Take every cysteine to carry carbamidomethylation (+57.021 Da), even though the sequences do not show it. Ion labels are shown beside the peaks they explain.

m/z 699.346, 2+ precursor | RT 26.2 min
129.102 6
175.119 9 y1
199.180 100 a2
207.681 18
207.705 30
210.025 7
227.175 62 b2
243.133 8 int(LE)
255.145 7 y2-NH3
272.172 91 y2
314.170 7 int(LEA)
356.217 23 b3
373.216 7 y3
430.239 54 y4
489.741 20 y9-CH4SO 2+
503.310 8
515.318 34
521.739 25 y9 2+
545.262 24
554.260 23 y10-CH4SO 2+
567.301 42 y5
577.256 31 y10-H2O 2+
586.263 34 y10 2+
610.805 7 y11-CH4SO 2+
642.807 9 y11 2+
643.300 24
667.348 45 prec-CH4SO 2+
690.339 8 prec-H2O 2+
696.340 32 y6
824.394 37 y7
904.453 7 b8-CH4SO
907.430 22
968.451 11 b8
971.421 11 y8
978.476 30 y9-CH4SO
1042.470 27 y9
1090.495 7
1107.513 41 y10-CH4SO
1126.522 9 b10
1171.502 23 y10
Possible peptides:
* LLEAM[+15.9949]QEHGTPR: very strong, 99%
Modified residues: oxidation on M5 | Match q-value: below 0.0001 | Observed mass: 1396.677 Da

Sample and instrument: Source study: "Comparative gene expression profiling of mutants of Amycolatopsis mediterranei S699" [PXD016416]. Origin (species): Amycolatopsis mediterranei S699. The proteins had been digested by trypsin. The peptides were measured on Q Exactive.